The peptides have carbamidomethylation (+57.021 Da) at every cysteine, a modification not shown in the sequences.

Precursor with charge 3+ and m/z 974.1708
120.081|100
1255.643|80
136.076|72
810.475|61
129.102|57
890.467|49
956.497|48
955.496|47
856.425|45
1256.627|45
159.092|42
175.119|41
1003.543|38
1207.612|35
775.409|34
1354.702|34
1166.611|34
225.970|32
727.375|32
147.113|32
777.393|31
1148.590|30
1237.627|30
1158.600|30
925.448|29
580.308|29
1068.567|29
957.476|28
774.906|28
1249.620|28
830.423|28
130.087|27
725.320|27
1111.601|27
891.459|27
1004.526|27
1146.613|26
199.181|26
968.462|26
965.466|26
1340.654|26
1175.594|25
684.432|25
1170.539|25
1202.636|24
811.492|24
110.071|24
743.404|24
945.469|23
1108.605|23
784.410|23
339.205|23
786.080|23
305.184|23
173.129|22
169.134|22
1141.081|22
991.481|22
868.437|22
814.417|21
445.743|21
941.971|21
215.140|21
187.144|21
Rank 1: VHSQPVEIIYDALTVNSVVEFFQTGK (confidence 90%)
Modifications: none | Calculated mass: 2919.5018 Da | Mass error: -3.9 ppm | Observed mass: 2919.491 Da | Residues whose order the peaks leave open: V1-E7, D11-T14, N16-V18, F22-Q23, T24-G25
Peak assignments: y1 at 147.113 | y3 at 305.184 | y5 at 580.308 | y6 at 727.375 | y7 at 856.425 | y8 at 955.496 | y11 at 1255.643 | y12 at 1354.702 | b7 at 777.393 | b8 at 890.467 | b8++ at 445.743 | b9 at 1003.543 | b10 at 1166.611 | y1-H2O at 129.102 | y1-NH3 at 130.087 | y11-H2O at 1237.627 | b10-H2O at 1148.590 | b14-H2O++ at 774.906 | b14-NH3++ at 775.409 | int. LT-CO at 187.144 | int. LT at 215.140 | immonium H at 110.071 | immonium F at 120.081 | immonium Y at 136.076 | y8 isotope at 956.497

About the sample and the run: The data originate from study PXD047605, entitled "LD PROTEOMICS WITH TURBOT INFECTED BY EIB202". The sample analysed here came from Scophthalmus maximus. Experimental condition: material: liver lipid droplets; time: 48 hours post-injection; treatment: PBS injection (control). The digesting enzyme was trypsin. Setup: Q Exactive HF, HCD.